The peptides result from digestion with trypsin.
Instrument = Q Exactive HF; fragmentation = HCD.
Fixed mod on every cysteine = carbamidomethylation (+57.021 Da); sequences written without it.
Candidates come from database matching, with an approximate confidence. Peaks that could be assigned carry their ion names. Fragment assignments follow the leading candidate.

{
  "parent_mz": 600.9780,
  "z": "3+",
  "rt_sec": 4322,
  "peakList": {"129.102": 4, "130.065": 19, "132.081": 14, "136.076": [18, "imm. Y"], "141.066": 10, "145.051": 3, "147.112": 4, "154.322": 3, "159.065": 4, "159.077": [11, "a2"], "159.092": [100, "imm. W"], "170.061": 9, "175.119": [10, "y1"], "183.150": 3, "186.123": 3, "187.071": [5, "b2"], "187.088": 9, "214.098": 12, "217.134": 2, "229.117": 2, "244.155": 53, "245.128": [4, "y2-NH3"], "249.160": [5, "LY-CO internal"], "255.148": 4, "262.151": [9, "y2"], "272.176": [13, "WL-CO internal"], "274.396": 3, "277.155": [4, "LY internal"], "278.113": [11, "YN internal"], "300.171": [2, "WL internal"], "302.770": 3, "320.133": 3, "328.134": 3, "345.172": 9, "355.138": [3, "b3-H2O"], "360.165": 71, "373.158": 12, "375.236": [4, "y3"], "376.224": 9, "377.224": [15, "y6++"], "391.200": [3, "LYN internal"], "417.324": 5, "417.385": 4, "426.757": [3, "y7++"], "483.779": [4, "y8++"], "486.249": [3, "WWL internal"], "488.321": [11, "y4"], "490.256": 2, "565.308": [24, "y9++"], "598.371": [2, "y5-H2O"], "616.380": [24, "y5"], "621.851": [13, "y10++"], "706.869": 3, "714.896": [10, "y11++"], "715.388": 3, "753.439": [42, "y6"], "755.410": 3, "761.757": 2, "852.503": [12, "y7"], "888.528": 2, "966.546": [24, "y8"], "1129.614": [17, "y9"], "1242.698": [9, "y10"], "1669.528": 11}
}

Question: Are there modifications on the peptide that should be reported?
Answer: No, none to report.

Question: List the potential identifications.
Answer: GEWWLYNVHQLLSR
ID confidence: confident

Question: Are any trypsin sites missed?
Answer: Missed cleavages: none.

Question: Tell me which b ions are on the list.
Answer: b2.

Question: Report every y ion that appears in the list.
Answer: y1, y2, y3, y4, y5, y6, y7, y8, y9, y10 and y11.

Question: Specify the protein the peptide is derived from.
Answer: Larval serum protein 1 alpha chain (Lsp1alpha, P11995), residues 351 to 364 (other genes whose proteins hold it: 1).